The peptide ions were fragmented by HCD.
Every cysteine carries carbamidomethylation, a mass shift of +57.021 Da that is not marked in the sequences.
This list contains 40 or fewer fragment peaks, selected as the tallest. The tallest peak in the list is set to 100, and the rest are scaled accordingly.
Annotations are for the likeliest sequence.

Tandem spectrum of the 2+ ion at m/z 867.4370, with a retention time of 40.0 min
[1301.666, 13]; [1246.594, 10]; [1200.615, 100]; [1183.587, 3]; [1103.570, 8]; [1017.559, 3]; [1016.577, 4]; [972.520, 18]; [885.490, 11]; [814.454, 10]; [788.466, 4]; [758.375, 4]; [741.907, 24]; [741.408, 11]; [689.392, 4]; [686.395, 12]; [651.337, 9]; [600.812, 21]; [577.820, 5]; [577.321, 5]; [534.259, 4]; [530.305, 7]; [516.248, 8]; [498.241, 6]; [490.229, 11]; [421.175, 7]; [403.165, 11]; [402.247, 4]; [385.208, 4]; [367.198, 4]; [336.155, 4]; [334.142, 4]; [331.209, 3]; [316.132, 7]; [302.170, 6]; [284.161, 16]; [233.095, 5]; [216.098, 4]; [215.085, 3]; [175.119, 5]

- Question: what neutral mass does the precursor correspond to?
  That works out to 1732.859 Da: (m/z − 1.00728) × 2.

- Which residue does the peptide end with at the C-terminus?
  R = arginine.

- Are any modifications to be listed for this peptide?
  No, there is none to report.

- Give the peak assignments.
  y1 175.119 | internal TM-H2O 215.085 | internal TM 233.095 | b3-H2O 284.161 | b3 302.170 | internal PMS 316.132 | y3 331.209 | internal TMT 334.142 | y4 402.247 | internal STMT 421.175 | b5-H2O 516.248 | y5 530.305 | b5 534.259 | y12²⁺ 600.812 | y13²⁺ 651.337 | y7 686.395 | y15-H2O²⁺ 758.375 | y8 814.454 | y9 885.490 | y10 972.520 | y11 1103.570 | y12-NH3 1183.587 | y12 1200.615 | y13 1301.666

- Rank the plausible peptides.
  #1 ISTMTPMSAQGVQAGVR | almost certain

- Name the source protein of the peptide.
  Mediator of RNA polymerase II transcription subunit 12 (MED12, Q93074), residues 2027 to 2043.

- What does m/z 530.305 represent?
  The peak at m/z 530.305 comes from y5, that is, the last 5 residues (QAGVR), charge 1+.